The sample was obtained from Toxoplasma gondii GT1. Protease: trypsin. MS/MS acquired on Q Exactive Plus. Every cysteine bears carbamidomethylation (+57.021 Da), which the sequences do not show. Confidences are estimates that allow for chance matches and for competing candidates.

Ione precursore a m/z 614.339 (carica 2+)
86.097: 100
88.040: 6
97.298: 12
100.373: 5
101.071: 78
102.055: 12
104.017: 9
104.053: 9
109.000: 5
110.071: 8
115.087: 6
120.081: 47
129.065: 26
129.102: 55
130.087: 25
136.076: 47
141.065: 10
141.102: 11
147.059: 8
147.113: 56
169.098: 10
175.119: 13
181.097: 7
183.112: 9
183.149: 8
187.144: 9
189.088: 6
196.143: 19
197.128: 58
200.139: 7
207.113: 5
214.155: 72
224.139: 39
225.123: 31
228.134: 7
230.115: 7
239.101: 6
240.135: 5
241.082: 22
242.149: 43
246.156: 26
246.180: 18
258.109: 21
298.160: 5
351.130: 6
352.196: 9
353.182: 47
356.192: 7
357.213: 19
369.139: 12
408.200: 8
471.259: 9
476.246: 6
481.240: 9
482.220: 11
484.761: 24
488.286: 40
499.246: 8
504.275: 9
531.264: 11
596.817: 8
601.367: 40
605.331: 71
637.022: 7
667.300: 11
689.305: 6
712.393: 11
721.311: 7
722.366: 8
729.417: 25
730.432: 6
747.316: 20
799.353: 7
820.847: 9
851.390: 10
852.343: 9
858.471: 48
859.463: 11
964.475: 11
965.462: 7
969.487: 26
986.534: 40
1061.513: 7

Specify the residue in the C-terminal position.
It is lysine (K).

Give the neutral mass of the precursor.
Taking the proton mass 1.00728 off the m/z and then multiplying by 2 gives 1226.663 Da.

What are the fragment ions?
147.113 = y1 +K, 246.180 = y2 +V, 488.286 = y4 +NQ, 601.367 = y5 +L, 729.417 = y6 +Q, 858.471 = y7 +E, 986.534 = y8 +Q, 242.149 = b2 +QL, 499.246 = b4 +QE, 129.102 = y1-H2O, 130.087 = y1-NH3, 357.213 = y3-NH3, 471.259 = y4-NH3, 712.393 = y6-NH3, 969.487 = y8-NH3, 484.761 = y8-H2O^2, 224.139 = b2-H2O, 225.123 = b2-NH3, 352.196 = b3-H2O, 353.182 = b3-NH3, 481.240 = b4-H2O, 482.220 = b4-NH3, 964.475 = b8-H2O, 965.462 = b8-NH3, 101.071 = a1, 214.155 = a2, 605.331 = precursor-H2O^2, 200.139 = int. LN-CO, 228.134 = int. LN, 230.115 = int. QE-CO, 258.109 = int. QE, 356.192 = int. QLN, 86.097 = Imm-L/I, 102.055 = Imm-E

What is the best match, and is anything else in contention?
QLQEQLNQVK (confidence 99%)